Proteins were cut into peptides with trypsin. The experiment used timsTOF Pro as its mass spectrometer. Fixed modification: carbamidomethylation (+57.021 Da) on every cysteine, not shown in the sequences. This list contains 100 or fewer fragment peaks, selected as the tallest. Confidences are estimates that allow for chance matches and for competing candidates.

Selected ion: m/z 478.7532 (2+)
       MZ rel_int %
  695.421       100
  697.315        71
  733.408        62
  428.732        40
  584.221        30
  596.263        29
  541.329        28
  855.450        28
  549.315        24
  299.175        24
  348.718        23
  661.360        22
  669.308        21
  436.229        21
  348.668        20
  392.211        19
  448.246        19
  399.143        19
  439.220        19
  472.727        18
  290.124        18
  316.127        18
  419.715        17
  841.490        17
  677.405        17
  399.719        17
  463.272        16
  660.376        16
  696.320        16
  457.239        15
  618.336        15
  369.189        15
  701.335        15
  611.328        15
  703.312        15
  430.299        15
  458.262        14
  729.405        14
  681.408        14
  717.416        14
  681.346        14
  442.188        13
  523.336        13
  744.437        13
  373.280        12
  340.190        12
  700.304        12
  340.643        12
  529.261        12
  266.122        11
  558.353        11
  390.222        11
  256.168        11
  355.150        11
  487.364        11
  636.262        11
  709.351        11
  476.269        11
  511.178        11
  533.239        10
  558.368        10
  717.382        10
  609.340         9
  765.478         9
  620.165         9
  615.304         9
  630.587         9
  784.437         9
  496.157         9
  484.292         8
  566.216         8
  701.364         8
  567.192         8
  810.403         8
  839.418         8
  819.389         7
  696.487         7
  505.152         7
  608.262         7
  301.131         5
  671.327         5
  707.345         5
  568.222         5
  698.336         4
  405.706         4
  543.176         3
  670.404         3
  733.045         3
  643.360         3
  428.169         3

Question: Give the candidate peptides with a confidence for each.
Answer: TCHQGILK
Reliability: very strong, 99%
Other candidates: n/a

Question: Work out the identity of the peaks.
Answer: 695.421: y(6), 697.315: b(6), 584.221: b(5), 541.329: y(5)-17, 855.450: y(7), 436.229: int HQGI, 399.143: b(3), 419.715: y(7)-17(2+), 430.299: y(4), 373.280: y(3), 340.643: b(6)-17(2+), 558.368: y(5), 566.216: b(5)-18, 567.192: b(5)-17, 810.403: b(7), 405.706: b(7)(2+)

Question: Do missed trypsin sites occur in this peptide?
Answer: No missed cleavages.

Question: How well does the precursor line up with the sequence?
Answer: Calculated m/z 478.7527 implies an error of +1.0 ppm.

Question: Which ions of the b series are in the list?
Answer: b3, b5, b6 and b7.

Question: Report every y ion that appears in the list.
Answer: y3, y4, y5, y6 and y7.